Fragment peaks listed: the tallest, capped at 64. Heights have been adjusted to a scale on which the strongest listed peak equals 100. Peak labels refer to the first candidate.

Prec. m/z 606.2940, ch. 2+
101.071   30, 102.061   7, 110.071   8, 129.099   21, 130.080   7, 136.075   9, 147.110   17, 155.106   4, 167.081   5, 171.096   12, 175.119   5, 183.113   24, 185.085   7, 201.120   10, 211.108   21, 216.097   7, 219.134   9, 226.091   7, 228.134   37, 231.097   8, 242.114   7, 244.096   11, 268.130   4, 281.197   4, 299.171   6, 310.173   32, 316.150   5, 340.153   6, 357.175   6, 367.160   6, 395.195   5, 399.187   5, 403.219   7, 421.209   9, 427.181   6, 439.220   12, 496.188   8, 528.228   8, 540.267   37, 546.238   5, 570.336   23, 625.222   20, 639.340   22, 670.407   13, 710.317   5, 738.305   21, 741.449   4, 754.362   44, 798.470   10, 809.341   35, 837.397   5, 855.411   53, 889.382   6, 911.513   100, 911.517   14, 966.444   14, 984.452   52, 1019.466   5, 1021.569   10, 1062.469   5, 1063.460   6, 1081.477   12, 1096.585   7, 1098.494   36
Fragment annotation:
y1 147.110
y2 310.173
y3 439.220
y4 540.267
y5 639.340
y6 754.362
y7 855.411
y8 984.452
y9 1098.494
b2 228.134
b3 357.175
y3-H2O 421.209
y7-H2O 837.397
y8-H2O 966.444
y9-NH3 1081.477
b2-NH3 211.108
b3-NH3 340.153
int(ET) 231.097
int(TDV) 316.150
immonium Y 136.075
Best match: LNETDVTEYK - 0.99
Elemental formula: C52H82N12O21
Matched intensity: 45%
Backbone bonds with an ion: 9 of 9

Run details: Digested with trypsin.